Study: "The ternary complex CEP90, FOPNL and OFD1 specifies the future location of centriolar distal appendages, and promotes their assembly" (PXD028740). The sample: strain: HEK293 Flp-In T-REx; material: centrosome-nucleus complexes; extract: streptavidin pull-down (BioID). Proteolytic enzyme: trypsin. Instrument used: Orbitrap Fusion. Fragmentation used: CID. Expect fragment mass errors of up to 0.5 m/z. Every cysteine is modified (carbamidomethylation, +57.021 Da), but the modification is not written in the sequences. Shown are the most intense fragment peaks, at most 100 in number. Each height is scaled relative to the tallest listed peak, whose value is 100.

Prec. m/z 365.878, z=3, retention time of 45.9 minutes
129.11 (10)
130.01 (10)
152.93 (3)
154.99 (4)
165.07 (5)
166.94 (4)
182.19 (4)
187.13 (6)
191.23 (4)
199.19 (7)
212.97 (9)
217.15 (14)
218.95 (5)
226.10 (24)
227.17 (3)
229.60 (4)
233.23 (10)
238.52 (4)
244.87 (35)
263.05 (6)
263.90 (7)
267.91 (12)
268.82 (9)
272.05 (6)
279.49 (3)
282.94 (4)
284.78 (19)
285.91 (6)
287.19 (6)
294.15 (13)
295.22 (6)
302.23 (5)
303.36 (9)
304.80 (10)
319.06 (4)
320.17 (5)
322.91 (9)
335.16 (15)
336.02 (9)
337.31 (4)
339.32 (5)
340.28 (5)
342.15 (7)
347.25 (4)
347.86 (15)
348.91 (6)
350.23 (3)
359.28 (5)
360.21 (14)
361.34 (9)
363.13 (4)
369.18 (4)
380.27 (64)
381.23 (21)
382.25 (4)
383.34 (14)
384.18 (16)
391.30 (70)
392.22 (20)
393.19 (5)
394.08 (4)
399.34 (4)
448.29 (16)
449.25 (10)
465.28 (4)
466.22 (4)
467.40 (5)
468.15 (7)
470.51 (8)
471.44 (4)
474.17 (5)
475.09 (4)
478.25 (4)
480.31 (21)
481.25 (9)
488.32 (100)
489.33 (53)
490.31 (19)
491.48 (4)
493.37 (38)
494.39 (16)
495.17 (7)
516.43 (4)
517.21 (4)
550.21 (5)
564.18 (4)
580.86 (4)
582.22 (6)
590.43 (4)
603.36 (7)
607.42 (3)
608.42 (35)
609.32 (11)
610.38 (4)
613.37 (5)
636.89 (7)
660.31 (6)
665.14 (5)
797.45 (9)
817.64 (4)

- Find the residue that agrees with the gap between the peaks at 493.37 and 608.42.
  The spacing comes out at 115.05. That corresponds to aspartate (D), residue mass 115.03.

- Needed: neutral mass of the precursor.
  M = (m/z − 1.00728) × 3 = 1094.612 Da.

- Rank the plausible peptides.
  KPPGLDPPFK
Reliability: near certain

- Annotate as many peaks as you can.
  y2 at 294.15 | y3 at 391.30 | y4 at 488.32 | y4^2 at 244.87 | y5 at 603.36 | y5^2 at 302.23 | b2 at 226.10 | b4 at 380.27 | b5 at 493.37 | b6 at 608.42 | b6^2 at 304.80 | y1-H2O at 129.11 | precursor-H2O^3 at 360.21 | b4 13C at 381.23 | y3 13C at 392.22 | b5 13C at 494.39 | b6 13C at 609.32

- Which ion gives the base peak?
  That peak, m/z 488.32, is y4: the last 4 residues (PPFK), charge 1+.